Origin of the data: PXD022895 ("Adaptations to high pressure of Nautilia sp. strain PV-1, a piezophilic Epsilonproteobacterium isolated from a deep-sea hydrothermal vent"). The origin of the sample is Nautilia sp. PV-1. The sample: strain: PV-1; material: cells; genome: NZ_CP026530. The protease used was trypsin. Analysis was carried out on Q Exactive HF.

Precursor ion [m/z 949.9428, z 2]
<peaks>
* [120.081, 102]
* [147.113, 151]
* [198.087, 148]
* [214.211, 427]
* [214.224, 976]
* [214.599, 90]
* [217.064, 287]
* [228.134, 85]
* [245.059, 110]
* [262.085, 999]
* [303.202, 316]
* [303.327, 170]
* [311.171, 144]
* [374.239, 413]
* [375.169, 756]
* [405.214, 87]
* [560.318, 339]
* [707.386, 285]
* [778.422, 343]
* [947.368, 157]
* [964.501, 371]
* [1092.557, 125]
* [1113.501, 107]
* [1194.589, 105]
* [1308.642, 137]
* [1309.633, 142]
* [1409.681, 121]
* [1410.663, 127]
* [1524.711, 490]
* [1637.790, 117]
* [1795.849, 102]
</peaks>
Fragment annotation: 147.113 y1 +K | 303.202 y3 +GV | 374.239 y4 +A | 560.318 y5 +W | 707.386 y6 +F | 778.422 y7 +A | 964.501 y8 +W | 1092.557 y9 +Q | 1308.642 y11 +DT | 1409.681 y12 +T | 1524.711 y13 +D | 1637.790 y14 +I | 262.085 b2 +M(ox)N | 375.169 b3 +I | 198.087 b2-CH4SO | 245.059 b2-NH3 | 311.171 b3-CH4SO | 228.134 int. NI | 120.081 F immonium
Potential peptides:
1. M(ox)NIDTDTQWAFWAGVK - 0.99
Modifications: oxidation on M1 | Molecular formula: C86H123N21O26S | Precursor error: +2.2 ppm | Explained intensity: 67% | Backbone bonds with an ion: 12 of 15 | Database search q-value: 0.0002 | Protein: Fructose-bisphosphate aldolase (fbaA, B9L8T6)